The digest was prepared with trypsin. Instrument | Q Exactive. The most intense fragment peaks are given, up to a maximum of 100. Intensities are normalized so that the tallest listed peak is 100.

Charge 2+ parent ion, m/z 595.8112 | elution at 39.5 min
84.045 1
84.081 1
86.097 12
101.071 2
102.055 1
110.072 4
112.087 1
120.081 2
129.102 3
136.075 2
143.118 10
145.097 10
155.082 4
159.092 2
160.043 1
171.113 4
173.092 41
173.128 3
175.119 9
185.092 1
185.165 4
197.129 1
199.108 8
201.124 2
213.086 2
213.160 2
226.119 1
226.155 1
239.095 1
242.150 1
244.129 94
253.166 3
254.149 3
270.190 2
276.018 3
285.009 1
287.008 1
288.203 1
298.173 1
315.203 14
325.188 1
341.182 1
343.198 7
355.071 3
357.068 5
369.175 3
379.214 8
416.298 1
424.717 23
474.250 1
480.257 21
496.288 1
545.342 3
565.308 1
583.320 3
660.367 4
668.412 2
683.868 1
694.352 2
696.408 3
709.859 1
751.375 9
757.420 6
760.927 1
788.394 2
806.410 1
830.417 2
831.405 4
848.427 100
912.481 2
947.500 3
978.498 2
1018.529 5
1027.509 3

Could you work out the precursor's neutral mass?
Using (m/z − 1.00728) × 2, the mass is 1189.608 Da.

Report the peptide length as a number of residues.
It contains 12 residues.

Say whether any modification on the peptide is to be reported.
No modifications to list.

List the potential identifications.
TAAVPGVDGFTR
Certainty: very high

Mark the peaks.
112.087 → imm R-NH3
120.081 → imm F
143.118 → int. AV-CO
145.097 → a2
155.082 → b2-H2O
171.113 → int. AV
173.092 → b2
175.119 → y1
197.129 → int. VP
226.119 → b3-H2O
242.150 → int. AAV
244.129 → b3
254.149 → int. VPG
315.203 → a4
325.188 → b4-H2O
343.198 → b4
369.175 → int. PGVD
424.717 → y8++
474.250 → y9++
480.257 → y4
694.352 → y6
751.375 → y7
830.417 → y8-H2O
831.405 → y8-NH3
848.427 → y8
947.500 → y9
1018.529 → y10

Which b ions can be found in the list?
b2, b3 and b4.

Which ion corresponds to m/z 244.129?
m/z 244.129 corresponds to b3, i.e. the first 3 residues (TAA), charge 1+.

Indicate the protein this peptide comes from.
Dehydrogenase (FRAAL3793, Q0RJ76), residues 212 to 223.

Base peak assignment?
m/z 848.427 is identified as y8, representing the last 8 residues (PGVDGFTR), charge 1+.